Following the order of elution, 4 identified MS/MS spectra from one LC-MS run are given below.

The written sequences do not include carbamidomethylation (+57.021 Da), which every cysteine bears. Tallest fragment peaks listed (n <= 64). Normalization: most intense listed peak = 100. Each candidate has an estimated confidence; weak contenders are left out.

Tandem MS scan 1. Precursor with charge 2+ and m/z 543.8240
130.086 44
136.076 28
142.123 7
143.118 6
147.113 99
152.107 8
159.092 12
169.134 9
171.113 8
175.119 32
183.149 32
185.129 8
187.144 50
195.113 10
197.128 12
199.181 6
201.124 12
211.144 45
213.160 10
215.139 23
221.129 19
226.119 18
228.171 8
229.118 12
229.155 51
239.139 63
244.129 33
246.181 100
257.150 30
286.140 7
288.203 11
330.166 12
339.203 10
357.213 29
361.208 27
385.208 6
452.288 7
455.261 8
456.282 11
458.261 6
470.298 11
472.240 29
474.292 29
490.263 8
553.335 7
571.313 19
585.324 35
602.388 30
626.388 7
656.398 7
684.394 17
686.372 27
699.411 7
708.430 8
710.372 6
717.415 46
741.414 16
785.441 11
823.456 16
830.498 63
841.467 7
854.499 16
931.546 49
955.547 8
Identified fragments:
mz,ion
147.113,y1
246.181,y2
361.208,y3
474.292,y4
602.388,y5
717.415,y6
830.498,y7
931.546,y8
257.150,b2
841.467,b7
130.086,y1-NH3
228.171,y2-H2O
456.282,y4-H2O
699.411,y6-H2O
239.139,b2-H2O
708.430,b6-H2O
823.456,b7-H2O
229.155,a2
187.144,TL-CO internal
197.128,TL-H2O internal
201.124,LD-CO internal
215.139,TL internal
229.118,LD internal
244.129,DK internal
330.166,TLD internal
357.213,LDK internal
458.261,TLDK internal
470.298,LDKL internal
472.240,DKLD internal
Top candidate: [Acetyl]-LTLDKLDVK 99%
Modified residues: acetylation on the N-terminus | Observed mass: 1085.633 Da

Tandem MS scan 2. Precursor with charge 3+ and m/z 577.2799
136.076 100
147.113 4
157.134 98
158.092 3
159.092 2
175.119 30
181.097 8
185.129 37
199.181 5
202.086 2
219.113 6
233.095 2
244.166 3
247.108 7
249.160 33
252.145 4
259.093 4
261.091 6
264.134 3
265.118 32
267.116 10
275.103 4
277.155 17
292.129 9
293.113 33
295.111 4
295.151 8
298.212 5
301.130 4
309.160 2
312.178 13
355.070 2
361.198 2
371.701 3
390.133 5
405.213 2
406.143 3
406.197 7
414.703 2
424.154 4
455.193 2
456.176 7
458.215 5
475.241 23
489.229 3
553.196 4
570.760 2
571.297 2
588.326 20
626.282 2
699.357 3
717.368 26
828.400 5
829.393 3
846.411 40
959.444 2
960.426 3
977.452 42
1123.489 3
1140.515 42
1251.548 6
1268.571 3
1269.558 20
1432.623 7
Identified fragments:
mz,ion
175.119,y1
312.178,y2
475.241,y3
588.326,y4
717.368,y5
846.411,y6
977.452,y7
489.229,y7²⁺
1140.515,y8
570.760,y8²⁺
1269.558,y9
1432.623,y10
185.129,b2
298.212,b3
158.092,y1-NH3
295.151,y2-NH3
458.215,y3-NH3
571.297,y4-NH3
699.357,y5-H2O
828.400,y6-H2O
414.703,y6-H2O²⁺
959.444,y7-H2O
960.426,y7-NH3
1123.489,y8-NH3
1251.548,y9-H2O
626.282,y9-H2O²⁺
157.134,a2
233.095,ME-CO internal
249.160,IY-CO internal
259.093,EE internal
261.091,ME internal
265.118,YQ[Deamidated]-CO internal
267.116,YM-CO internal
277.155,IY internal
293.113,YQ[Deamidated] internal
295.111,YM internal
301.130,YH internal
390.133,MEE internal
406.197,IYQ[Deamidated] internal
424.154,Q[Deamidated]YM internal
456.176,YQ[Deamidated]Y internal
553.196,Q[Deamidated]YME internal
136.076,immonium Y
Top candidate: AIIYQ[Deamidated]YMEEIYHR 99%
Modified residues: deamidation on Q5 | Observed mass: 1728.818 Da

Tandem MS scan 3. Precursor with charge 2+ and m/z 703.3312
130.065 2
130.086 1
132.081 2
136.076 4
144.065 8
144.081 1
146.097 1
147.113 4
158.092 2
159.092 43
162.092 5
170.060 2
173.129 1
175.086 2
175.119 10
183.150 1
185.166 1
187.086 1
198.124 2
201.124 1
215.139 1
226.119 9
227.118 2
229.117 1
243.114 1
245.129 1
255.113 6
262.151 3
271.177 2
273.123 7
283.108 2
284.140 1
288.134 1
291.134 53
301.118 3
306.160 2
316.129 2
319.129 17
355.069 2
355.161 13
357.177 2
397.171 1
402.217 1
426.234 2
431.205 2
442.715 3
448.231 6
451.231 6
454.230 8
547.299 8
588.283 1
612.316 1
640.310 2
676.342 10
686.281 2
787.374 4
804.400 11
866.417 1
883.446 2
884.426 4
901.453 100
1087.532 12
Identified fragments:
mz,ion
175.119,y1
262.151,y2
448.231,y3
547.299,y4
676.342,y5
804.400,y6
901.453,y7
451.231,y7²⁺
1087.532,y8
319.129,b2
158.092,y1-NH3
431.205,y3-NH3
787.374,y6-NH3
883.446,y7-H2O
884.426,y7-NH3
442.715,y7-NH3²⁺
301.118,b2-H2O
144.065,a1
291.134,a2
198.124,PQ-CO internal
201.124,EV-CO internal
226.119,PQ internal
229.117,EV internal
284.140,WP internal
355.161,PQE internal
357.177,QEV internal
454.230,PQEV internal
640.310,PQEVW internal
159.092,immonium W
Top candidate: [Acetyl]-EFWPQEVWSR 99%
Modified residues: acetylation on the N-terminus | Observed mass: 1404.648 Da

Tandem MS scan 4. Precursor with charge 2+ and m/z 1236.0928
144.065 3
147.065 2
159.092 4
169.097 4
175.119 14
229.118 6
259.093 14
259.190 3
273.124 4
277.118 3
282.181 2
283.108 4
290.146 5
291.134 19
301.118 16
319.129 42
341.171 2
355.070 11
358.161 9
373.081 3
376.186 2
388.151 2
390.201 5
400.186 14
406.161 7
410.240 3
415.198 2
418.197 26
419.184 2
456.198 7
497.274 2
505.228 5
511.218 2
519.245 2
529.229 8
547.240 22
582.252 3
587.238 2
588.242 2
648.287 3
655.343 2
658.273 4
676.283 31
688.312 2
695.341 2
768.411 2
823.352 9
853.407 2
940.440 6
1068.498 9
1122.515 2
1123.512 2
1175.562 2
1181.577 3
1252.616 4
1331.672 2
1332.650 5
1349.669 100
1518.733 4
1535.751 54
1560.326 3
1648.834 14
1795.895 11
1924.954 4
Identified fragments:
mz,ion
175.119,y1
290.146,y2
419.184,y3
582.252,y4
695.341,y5
853.407,y7
940.440,y8
1068.498,y9
1181.577,y10
1252.616,y11
1349.669,y12
1535.751,y13
1648.834,y14
1795.895,y15
1924.954,y16
319.129,b2
418.197,b3
547.240,b4
676.283,b5
823.352,b6
1122.515,b8
1332.650,y12-NH3
1518.733,y13-NH3
301.118,b2-H2O
400.186,b3-H2O
529.229,b4-H2O
658.273,b5-H2O
144.065,a1
291.134,a2
390.201,a3
519.245,a4
648.287,a5
169.097,PA internal
229.118,VE internal
259.093,EE internal
277.118,EF internal
282.181,PAI internal
358.161,VEE internal
376.186,FVE internal
388.151,EEF-H2O internal
406.161,EEF internal
410.240,PAIQ internal
497.274,PAIQS internal
505.228,FVEE internal
159.092,immonium W
1123.512,b8 isotope
Top candidate: [Acetyl]-EFVEEFIWPAIQSSALYEDR 99%
Modified residues: acetylation on the N-terminus | Observed mass: 2470.171 Da

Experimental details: Organism(s): Homo sapiens. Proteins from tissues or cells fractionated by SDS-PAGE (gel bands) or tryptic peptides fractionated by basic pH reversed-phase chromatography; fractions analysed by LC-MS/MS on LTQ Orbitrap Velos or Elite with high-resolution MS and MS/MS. Recorded for this sample: clinical group: histologically normal; time: fetal; material: ovary; extract: SDS-PAGE gel protein fractionation; method: gel fractionation, LTQ Orbitrap Velos; fraction: 15. Digest: trypsin. Frag. method: HCD.